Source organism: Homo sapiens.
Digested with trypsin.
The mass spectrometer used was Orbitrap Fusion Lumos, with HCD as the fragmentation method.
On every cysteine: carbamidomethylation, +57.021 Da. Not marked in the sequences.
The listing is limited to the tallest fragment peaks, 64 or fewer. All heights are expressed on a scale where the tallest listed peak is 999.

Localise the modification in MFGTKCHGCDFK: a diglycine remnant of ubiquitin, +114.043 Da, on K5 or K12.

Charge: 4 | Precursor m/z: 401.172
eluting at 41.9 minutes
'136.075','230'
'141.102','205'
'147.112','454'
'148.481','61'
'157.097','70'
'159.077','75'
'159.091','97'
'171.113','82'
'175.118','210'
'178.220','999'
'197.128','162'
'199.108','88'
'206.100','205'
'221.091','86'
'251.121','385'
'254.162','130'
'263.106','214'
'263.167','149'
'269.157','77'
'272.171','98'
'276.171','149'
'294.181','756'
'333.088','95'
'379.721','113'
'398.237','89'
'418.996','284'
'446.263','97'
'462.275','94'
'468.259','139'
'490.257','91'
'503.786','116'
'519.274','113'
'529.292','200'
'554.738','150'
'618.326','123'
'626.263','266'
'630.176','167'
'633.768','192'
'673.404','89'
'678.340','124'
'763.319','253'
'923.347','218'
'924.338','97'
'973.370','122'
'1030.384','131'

The modification is placed on K5, which gives MFGTK[+114.0429]CHGCDFK. Evidence: y1 at 147.112, y2 at 294.181 and y5 at 626.263. Fits K5. Does not fit K12.

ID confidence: 99%
Ions assigned: y1 = 147.112, y2 = 294.181, y5 = 626.263, y6 = 763.319, y7 = 923.347, y9^2 = 633.768, y2-H2O = 276.171, a2 = 251.121, int. GCD = 333.088